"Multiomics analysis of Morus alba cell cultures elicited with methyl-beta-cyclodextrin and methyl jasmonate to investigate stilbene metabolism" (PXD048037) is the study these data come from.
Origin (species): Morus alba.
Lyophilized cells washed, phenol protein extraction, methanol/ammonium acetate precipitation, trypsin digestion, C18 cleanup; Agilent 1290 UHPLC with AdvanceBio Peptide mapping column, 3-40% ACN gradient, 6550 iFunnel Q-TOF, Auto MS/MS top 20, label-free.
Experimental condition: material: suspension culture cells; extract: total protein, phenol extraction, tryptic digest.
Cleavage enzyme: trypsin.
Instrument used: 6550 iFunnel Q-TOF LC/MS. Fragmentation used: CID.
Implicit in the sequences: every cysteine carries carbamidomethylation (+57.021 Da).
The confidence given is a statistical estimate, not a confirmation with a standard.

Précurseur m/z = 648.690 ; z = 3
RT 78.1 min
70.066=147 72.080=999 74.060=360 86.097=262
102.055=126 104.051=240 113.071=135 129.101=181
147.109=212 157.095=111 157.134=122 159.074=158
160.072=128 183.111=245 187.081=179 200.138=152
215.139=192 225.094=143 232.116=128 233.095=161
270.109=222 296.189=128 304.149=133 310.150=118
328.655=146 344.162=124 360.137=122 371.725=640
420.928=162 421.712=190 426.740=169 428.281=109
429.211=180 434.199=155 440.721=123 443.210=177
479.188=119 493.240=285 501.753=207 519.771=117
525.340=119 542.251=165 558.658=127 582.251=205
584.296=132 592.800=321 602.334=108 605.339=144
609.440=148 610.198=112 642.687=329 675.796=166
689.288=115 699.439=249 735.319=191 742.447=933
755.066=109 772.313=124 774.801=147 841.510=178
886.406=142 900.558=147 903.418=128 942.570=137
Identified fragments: 74.06 y1^2, 742.45 y6, 371.73 y6^2, 841.51 y7, 942.57 y8, 159.07 b2, 689.29 b7, 903.42 b9, 129.10 y1-H2O, 886.41 b9-NH3, 642.69 prec-H2O^3, 70.07 imm. P, 72.08 imm. V, 86.10 imm. L/I, 102.06 imm. E, 104.05 imm. M
First choice: ASMENGVLTVTVPK[Carbamyl]VEVK (confidence 0.30) / ASMENGVLTVTVPKVEVK[Carbamyl] (confidence 0.10) / something else (confidence 0.60)
Precursor neutral mass: 1943.048 Da